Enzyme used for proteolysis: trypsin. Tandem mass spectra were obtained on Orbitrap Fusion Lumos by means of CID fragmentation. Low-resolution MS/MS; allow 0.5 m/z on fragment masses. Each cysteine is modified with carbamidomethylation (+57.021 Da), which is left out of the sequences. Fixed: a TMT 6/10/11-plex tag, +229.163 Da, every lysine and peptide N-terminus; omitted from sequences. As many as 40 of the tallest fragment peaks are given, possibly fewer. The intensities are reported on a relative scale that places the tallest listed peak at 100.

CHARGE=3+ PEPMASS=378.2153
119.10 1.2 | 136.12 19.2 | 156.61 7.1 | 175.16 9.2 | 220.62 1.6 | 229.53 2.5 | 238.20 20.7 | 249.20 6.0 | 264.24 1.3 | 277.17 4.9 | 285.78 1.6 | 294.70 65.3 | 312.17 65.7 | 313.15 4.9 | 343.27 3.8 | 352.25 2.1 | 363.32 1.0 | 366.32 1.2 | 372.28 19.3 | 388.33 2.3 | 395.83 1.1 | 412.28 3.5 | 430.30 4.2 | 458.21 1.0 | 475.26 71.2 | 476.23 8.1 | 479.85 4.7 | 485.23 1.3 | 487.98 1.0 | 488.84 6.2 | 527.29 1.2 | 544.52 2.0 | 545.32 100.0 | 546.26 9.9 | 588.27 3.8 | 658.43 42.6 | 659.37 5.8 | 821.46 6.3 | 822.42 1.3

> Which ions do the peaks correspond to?
y1 +R at 175.16; y2 +H at 312.17; y2^2 at 156.61; y3 +Y at 475.26; y3^2 at 238.20; y4 +L at 588.27; y4^2 at 294.70; y5^2 +D at 352.25; b1 +L at 343.27; b2 +S at 430.30; b3 +D at 545.32; b4 +L at 658.43; b5 +Y at 821.46; b6^2 +H at 479.85; b2-18 at 412.28; parent-18^3 at 372.28; Imm-Y at 136.12; y3 M+1 at 476.23; b3 M+1 at 546.26; b4 M+1 at 659.37; b5 M+1 at 822.42

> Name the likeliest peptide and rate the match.
LSDLYHR
Chance of being right: 0.99

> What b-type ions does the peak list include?
b1, b2, b3, b4, b5 and b6.

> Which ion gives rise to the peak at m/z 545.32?
That peak, m/z 545.32, is b3: the first 3 residues (LSD), charge 1+.

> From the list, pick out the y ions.
y1, y2, y3, y4 and y5.

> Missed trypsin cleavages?
It has none.